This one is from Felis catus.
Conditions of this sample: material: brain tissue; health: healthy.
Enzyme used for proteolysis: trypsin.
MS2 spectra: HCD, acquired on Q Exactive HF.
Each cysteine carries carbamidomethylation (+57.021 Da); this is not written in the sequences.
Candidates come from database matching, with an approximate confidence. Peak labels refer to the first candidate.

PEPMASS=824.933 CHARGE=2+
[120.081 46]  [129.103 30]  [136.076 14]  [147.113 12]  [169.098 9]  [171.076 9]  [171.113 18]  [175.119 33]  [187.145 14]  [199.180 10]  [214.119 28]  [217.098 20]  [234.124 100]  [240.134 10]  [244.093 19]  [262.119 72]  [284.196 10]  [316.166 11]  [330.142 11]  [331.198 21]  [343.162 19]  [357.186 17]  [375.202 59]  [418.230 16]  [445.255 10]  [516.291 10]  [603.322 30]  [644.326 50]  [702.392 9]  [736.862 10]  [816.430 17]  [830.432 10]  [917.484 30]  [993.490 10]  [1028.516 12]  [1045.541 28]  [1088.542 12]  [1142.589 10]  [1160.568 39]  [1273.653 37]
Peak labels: 147.11 = y1 +K; 331.20 = y3 +PS; 418.23 = y4 +S; 644.33 = y6 +PE; 830.43 = y8 +SV; 993.49 = y9 +Y; 214.12 = b2 +VN; 343.16 = b3 +E; 129.10 = y1-H2O; 136.08 = imm(Y)
Peptide: VNELSLYSVPESPSK
Match probability: 98%
Modifications: none
Molecular formula: C73H117N17O26
Theoretical neutral mass: 1647.8356 Da
Intensity explained: 23%
Bond coverage: 8 of 14
Taxon: Felis catus
Likely interfering peptide: NFILDQTNVSAAAQR (2+, m/z 824.42): 175.12 = y1; 262.12 = b2; 375.20 = b3; 445.26 = y4; 516.29 = y5; 603.32 = y6; 702.39 = y7; 816.43 = y8; 917.48 = y9; 1045.54 = y10; 1160.57 = y11; 1273.65 = y12